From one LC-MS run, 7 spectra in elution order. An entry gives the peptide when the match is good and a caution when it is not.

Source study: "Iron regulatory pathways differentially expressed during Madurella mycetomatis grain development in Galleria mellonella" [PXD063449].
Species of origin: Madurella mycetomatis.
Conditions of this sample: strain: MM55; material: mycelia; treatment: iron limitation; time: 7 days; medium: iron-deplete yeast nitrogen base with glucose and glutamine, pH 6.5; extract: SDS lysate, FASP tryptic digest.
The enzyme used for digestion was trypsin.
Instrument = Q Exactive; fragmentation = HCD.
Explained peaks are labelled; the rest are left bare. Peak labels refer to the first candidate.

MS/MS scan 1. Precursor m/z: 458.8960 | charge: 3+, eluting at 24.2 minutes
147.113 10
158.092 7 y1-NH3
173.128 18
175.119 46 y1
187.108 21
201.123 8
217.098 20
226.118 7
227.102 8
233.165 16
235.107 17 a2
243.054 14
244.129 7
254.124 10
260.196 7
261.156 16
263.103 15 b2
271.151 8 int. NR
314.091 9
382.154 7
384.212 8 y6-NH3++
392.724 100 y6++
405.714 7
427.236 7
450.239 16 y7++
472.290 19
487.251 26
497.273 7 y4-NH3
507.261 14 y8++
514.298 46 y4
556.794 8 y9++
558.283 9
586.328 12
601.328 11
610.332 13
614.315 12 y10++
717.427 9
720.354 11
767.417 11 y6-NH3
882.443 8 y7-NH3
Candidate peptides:
* FDVNN(deam)NRPLER (secure)
Theoretical neutral mass: 1373.6688 Da; Error: -1.9 ppm; Measured neutral mass: 1373.666 Da; Order not fixed by the main ion series: N6-R7, P8-E10

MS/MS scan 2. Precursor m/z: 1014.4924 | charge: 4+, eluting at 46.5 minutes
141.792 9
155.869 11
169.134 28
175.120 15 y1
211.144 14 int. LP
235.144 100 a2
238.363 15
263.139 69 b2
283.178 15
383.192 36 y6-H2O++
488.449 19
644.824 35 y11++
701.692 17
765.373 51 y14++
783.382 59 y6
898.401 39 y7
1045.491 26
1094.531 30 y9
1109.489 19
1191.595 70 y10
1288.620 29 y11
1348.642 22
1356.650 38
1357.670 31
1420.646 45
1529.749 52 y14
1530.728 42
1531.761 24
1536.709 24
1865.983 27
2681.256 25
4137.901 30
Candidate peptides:
* YVLPVGEPPRDQSGNFYGQQYQPSGPPPVDHSQQQR as its M+2 isotope (uncertain)
Measured neutral mass: 4053.940 Da (M+2 peak)

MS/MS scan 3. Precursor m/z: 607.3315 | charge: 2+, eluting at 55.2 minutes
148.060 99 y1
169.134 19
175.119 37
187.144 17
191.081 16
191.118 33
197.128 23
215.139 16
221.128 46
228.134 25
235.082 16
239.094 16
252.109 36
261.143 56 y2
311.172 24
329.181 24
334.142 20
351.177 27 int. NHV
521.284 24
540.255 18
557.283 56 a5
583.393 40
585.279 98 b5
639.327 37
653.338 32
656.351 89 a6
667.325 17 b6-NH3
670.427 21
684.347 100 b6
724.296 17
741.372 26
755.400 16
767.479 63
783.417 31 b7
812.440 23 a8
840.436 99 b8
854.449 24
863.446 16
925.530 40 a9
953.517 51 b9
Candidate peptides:
* YGLNHVVGLIE (secure)
Theoretical neutral mass: 1212.6503 Da; Error: -1.5 ppm; Measured neutral mass: 1212.648 Da; Peptide ends: one end was not made by the enzyme; Order not fixed by the main ion series: Y1-H5

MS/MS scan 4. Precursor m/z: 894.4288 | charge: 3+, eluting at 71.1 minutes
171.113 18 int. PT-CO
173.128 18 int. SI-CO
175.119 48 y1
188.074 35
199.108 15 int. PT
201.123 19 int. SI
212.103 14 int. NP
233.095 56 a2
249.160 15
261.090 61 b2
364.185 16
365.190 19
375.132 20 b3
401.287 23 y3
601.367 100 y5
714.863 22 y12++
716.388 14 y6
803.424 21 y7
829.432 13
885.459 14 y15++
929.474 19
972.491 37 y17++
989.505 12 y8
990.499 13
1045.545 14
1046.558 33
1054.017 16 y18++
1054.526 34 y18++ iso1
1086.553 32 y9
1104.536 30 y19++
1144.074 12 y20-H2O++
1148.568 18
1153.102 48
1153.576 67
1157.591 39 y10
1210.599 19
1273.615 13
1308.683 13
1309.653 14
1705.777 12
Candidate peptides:
* MENPTYSSILDRDAPWSDAEILR as its M+2 isotope (secure)
Theoretical neutral mass: 2678.2646 Da; Measured neutral mass: 2680.265 Da (M+2 peak); Order not fixed by the main ion series: M1-E2, I9-D11, R12-D13, A19-E20

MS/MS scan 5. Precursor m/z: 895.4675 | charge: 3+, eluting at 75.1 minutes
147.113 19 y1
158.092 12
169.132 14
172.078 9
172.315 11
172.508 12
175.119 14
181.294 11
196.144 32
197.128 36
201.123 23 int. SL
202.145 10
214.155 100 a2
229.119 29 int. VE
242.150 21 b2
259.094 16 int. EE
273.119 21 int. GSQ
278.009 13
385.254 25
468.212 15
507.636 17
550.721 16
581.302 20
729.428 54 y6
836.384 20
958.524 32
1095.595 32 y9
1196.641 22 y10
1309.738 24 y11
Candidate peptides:
* QIVEEGSQINEFLTHTQPWSLVK as its M+1 isotope (probable)
Theoretical neutral mass: 2682.3653 Da; Measured neutral mass: 2683.381 Da (M+1 peak); Order not fixed by the main ion series: Q1-I2, V3-F12, H15-Q17, P18-V22

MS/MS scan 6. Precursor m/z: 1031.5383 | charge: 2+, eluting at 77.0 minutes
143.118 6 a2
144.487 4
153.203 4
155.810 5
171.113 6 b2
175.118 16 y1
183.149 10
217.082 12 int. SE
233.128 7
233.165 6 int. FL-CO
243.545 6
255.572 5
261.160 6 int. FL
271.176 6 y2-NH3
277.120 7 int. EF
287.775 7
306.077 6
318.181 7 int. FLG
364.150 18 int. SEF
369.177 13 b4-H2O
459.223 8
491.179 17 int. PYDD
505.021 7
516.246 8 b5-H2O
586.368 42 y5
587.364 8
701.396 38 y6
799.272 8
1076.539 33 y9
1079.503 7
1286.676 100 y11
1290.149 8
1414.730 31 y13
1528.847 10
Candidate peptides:
* AVSEFLGAPLPYDDVAQLR as its M+1 isotope (probable)
Theoretical neutral mass: 2060.0579 Da; Measured neutral mass: 2061.062 Da (M+1 peak); Order not fixed by the main ion series: A1-V2, S3-L6, G7-A8, P9-L10, P11-D13, V15-L18

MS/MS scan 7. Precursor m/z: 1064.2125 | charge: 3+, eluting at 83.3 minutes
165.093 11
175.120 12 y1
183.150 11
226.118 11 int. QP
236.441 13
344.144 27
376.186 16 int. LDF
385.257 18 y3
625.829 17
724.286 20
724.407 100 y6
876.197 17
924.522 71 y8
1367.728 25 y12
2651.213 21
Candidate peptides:
* LKDYPDVSDLSLDFTITDQVSLPNQPIR as its M+1 isotope (uncertain)
Measured neutral mass: 3189.616 Da (M+1 peak)